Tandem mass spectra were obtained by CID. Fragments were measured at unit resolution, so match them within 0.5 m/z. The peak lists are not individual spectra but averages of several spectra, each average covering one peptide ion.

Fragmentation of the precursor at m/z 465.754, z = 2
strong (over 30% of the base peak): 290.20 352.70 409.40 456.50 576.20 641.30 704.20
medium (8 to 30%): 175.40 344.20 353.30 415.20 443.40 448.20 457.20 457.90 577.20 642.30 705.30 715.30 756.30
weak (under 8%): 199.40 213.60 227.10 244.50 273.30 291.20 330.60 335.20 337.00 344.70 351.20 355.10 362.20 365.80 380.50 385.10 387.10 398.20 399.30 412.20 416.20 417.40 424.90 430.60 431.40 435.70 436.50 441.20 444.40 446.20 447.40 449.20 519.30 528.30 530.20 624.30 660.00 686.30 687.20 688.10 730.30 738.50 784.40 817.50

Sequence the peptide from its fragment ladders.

Since the precursor at m/z 465.754 has charge 2+, its neutral mass is 929.493 Da.

y ions in order from the C-terminus, measured from water plus a proton (19.018):
y2 290.20: +271.18 = a gap that could be D + R
y4 519.30: +229.10 = a gap that could be D + N, or K/Q + T
y5 576.20: +56.90 = G
y6 704.20: +128.00 = K/Q
y7 817.50: +113.30 = L/I
From the last y ion up to MH+: 113.00 = L/I

The b-ion series, read from the N-terminus, with a start of 1.007 (one proton):
b2 227.10: +226.09 = a gap that could be E + P, or L/I + L/I
b? 641.30: +414.20 = a stretch of undetermined residues
b? 756.30: +115.00 = D
The last b ion falls 156.19 short of MH+ minus water, which corresponds to R

These steps get as far as LL(K/Q)G<229.10>DR, leaving the gaps open. Any L could be I.

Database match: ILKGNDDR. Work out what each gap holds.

229.10: ND, 229.070 by calculation
Peptide mass: 929.493 Da (calculated).

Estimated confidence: confident, 99%
Fragment assignments:
352.70,y6²⁺
290.20,y2
576.20,y5
704.20,y6
641.30,b6
409.40,y7²⁺
456.50,parent-H2O²⁺
577.20,y5+i
705.30,y6+i
642.30,b6+i
756.30,b7
519.30,y4
624.30,b6-NH3
817.50,y7
227.10,b2
686.30,y6-H2O
387.10,y3-H2O